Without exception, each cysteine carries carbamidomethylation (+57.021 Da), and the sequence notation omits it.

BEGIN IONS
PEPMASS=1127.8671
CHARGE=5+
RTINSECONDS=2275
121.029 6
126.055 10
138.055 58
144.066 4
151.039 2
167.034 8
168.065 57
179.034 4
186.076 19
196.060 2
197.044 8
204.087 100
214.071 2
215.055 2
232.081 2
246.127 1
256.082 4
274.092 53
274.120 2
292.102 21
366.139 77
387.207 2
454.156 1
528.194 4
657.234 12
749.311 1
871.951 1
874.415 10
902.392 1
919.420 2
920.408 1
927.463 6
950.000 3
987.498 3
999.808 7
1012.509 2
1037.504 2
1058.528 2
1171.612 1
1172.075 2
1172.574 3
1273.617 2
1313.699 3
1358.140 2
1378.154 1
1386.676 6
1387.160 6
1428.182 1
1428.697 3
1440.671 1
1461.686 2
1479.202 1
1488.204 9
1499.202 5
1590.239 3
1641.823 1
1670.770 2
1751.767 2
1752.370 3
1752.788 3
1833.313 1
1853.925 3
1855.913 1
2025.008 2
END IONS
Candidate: N[Glycan:HexNAc5Hex6NeuAc3]ISDGFDGIPDNVDAALALPAHSYSGR at M+2 [90%]
Modified residues: an N-glycan of composition HexNAc5Hex6NeuAc3 on N1
Molecular formula: C229H358N42O121
Calculated monoisotopic mass: 5632.3151 Da
Explained intensity: 82%
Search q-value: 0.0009
Organism: Homo sapiens
Measured neutral mass: 5634.299 Da (M+2 peak)
Stretches of unproven order: N1-D4, G5-D7, G8-I9, P10-D11, N12-V13, P20-R27
Matched peaks: 874.415 y8 | 987.498 y9 | 1058.528 y10 | 1171.612 y11 | 1313.699 y13 | 1428.697 y14 | 1641.823 y16 | 1853.925 y18 | 927.463 y18^2 | 1012.509 y20^2 | 1172.075 y23^2 | 749.311 b7 | 919.420 b9 | 902.392 b9-17 | 138.055 ox HexNAc fragment | 144.066 ox HexNAc fragment | 168.065 ox HexNAc-2H2O | 186.076 ox HexNAc-H2O | 204.087 ox HexNAc | 274.092 ox NeuAc-H2O | 292.102 ox NeuAc | 366.139 ox HexHexNAc | 528.194 ox Hex2HexNAc | 657.234 ox HexHexNAcNeuAc | 1386.676 Y0^2 | 1488.204 Y1^2 | 1670.770 Y3^2 | 1751.767 Y4^2 | 1172.574 y23^2 iso1

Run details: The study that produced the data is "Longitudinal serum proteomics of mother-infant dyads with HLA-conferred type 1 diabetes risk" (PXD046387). This sample is of Homo sapiens origin. Recorded for this sample: material: serum; clinical group: HLA-conferred type 1 diabetes risk; time: time of delivery. Digestion enzyme: trypsin. Instrument and fragmentation method: Q Exactive HF, HCD.